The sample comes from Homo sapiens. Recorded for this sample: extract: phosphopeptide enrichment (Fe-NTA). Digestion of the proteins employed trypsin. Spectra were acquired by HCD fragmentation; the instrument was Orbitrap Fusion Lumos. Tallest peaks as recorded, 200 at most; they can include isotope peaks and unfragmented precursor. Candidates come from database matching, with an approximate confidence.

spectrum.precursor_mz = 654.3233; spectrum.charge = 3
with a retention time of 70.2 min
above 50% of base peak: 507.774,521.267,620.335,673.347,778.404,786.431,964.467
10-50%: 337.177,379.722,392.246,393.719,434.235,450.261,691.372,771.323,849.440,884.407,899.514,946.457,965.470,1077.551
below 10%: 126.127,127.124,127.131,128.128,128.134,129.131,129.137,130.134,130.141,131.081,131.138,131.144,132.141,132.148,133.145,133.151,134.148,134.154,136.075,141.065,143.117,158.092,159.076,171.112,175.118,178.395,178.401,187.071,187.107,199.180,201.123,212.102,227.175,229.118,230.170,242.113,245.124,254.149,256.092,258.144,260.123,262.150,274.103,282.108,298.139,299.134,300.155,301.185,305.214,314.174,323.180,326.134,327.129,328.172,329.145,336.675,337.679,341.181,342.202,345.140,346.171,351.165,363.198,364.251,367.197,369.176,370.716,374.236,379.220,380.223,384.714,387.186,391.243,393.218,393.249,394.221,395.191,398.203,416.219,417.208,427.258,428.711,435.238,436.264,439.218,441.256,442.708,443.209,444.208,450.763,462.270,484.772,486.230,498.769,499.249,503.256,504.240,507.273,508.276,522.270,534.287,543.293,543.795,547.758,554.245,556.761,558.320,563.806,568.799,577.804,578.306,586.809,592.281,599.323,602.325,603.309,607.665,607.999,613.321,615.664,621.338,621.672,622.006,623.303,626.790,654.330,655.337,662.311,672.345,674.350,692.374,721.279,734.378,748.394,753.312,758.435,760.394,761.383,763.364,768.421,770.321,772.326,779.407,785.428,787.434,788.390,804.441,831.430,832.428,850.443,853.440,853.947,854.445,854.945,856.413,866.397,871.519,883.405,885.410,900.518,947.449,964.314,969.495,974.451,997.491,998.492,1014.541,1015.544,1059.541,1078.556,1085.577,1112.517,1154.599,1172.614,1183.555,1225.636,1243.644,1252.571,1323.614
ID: (tmtpro)-SPS(ph)DLLDASAVSATSR (prob. 85%); (tmtpro)-S(ph)PSDLLDASAVSATSR (prob. 10%)
Chemical formula: C72[13C]7H135N20[15N]2O33P
Calculated monoisotopic mass: 1959.9475 Da
Precursor mass error: +0.3 ppm
Share of listed intensity explained: 72%
Protein match: Syntaxin-10 (STX10, O60499)
Protein positions: 132-147
Measured neutral mass: 1959.948 Da
Order taken from the database: P2-D4
Fragment ions, assuming the first: tag reporter = 126.127 | tag reporter = 127.124 | tag reporter = 127.131 | tag reporter = 128.128 | tag reporter = 128.134 | tag reporter = 129.131 | tag reporter = 129.137 | tag reporter = 130.134 | tag reporter = 130.141 | internal AS-28 = 131.081 | tag reporter = 131.138 | tag reporter = 131.144 | tag reporter = 132.141 | tag reporter = 132.148 | tag reporter = 133.145 | tag reporter = 133.151 | tag reporter = 134.148 | tag reporter = 134.154 | internal AS-18 = 141.065 | internal AV-28 = 143.117 | y1-17 = 158.092 | internal AS = 159.076 | internal AV = 171.112 | y1 = 175.118 | internal DA = 187.071 | internal VS = 187.107 | internal LL-28 = 199.180 | internal DL-28 = 201.123 | internal LL = 227.175 | internal DL = 229.118 | internal SAT-18 = 242.113 | y2-17 = 245.124 | internal DAS-18 = 256.092 | internal SAV = 258.144 | internal SAT = 260.123 | y2 = 262.150 | internal DAS = 274.103 | internal LDA = 300.155 | tag ion = 305.214 | internal DLL = 342.202 | internal DASA = 345.140 | y3-17 = 346.171 | y3 = 363.198 | a1 = 364.251 | internal LDAS = 387.186 | b1 = 392.246 | b1 13C = 393.249 | y4-17 = 417.208 | y4 = 434.235 | y4 13C = 435.238 | y5-18 = 503.256 | y5-17 = 504.240 | y5 = 521.267 | y5 13C = 522.270 | b3-98 = 558.320 | y6-18 = 602.325 | y6-17 = 603.309 | y6 = 620.335 | y6 13C = 621.338 | b4-98 = 673.347 | b4-98 13C = 674.350 | y7 = 691.372 | y7 13C = 692.374 | internal PS(ph)DLLD = 721.279 | b4-18 = 753.312 | y8-18 = 760.394 | y8-17 = 761.383 | b4 = 771.323 | b4 13C = 772.326 | y8 = 778.404 | y8 13C = 779.407 | b5-98 = 786.431 | b5-98 13C = 787.434 | y9-18 = 831.430 | y9-18 13C = 832.428 | y9 = 849.440 | y9 13C = 850.443 | a5 = 856.413 | b5-18 = 866.397 | b5 = 884.407 | b5 13C = 885.410 | b6-98 = 899.514 | b6-98 13C = 900.518 | y10-18 = 946.457 | y10 = 964.467 | y10 13C = 965.470 | a6 = 969.495 | b6 = 997.491 | b6 13C = 998.492 | b7-98 = 1014.541 | b7-98 13C = 1015.544 | y11-18 = 1059.541 | y11 = 1077.551 | y11 13C = 1078.556 | b8-98 = 1085.577 | b7 = 1112.517 | b9-98 = 1172.614 | b8 = 1183.555 | b10-98 = 1243.644 | b9-18 = 1252.571 | b10-18 = 1323.614